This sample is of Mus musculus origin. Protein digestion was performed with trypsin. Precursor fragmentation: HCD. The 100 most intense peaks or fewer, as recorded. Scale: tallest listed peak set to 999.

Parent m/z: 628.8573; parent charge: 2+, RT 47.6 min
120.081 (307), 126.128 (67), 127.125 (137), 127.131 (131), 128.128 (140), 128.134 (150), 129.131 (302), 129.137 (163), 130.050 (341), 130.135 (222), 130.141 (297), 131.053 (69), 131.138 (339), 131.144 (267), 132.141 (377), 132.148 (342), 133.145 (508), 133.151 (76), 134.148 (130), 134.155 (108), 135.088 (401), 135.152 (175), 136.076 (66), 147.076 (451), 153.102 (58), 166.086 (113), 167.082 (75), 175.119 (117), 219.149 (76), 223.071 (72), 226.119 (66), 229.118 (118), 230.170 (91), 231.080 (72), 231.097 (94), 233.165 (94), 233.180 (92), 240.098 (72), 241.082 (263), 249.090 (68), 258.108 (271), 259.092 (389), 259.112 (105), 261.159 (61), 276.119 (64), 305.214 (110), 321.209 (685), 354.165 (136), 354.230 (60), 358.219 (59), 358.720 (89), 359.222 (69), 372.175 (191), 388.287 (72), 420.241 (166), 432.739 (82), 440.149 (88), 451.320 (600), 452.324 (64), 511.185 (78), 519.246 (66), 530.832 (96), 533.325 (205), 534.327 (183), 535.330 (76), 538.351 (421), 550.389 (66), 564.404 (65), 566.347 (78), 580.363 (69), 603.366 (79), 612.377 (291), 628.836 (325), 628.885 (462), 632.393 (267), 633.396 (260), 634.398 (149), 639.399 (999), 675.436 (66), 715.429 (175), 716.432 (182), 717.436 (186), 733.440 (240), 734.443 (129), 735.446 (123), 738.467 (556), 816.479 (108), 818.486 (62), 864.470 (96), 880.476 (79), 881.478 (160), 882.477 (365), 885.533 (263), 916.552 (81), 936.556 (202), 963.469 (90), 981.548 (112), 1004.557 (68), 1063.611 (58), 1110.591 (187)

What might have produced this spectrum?
EELFVTSK[+304.2071]
P(correct): 99%
Other possibilities: none close

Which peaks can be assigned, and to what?
451.320 y(1), 538.351 y(2), 639.399 y(3), 738.467 y(4), 885.533 y(5), 259.092 b(2), 372.175 b(3), 519.246 b(4), 241.082 b(2)-H2O, 354.165 b(3)-H2O, 231.097 a(2), 120.081 imm(F), 305.214 intact tag, 126.128 reporter ion, 127.125 reporter ion, 127.131 reporter ion, 128.128 reporter ion, 128.134 reporter ion, 129.131 reporter ion, 129.137 reporter ion, 130.135 reporter ion, 130.141 reporter ion, 131.138 reporter ion, 131.144 reporter ion, 132.141 reporter ion, 132.148 reporter ion, 133.145 reporter ion, 133.151 reporter ion, 134.148 reporter ion, 134.155 reporter ion, 135.152 reporter ion, 452.324 y(1)+i

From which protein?
Aldo-keto reductase family 1 member A1 (Akr1a1, Q9JII6), residues 73 to 80 (other genes whose proteins hold it: 1).